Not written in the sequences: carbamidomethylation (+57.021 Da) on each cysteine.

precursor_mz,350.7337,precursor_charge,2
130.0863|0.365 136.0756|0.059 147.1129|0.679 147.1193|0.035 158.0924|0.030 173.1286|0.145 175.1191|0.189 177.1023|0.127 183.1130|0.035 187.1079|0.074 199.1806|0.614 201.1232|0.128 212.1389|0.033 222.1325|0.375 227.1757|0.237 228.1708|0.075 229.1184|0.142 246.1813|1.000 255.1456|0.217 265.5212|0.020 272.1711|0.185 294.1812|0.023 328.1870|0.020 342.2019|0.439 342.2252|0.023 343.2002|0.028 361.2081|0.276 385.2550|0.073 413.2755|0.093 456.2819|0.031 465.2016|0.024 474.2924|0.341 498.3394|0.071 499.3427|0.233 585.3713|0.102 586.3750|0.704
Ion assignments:
- 199.18: a2+
- 227.18: b2+
- 342.23: p-NH3++
- 343.20: y4-H2O+
- 361.21: y4+
- 456.28: y5-H2O+
- 474.29: y5+
Call: LLISLAA
Probability: 10%
Other candidates: ILISLAA (prob. 10%); LLLSLAA (prob. 10%); LIISLAA (prob. 10%)

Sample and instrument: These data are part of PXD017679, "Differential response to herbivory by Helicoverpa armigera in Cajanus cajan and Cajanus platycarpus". Biological source: Cajanus cajan. Recorded for this sample: material: leaf. Digestion was done with trypsin. Data acquired on Q Exactive HF.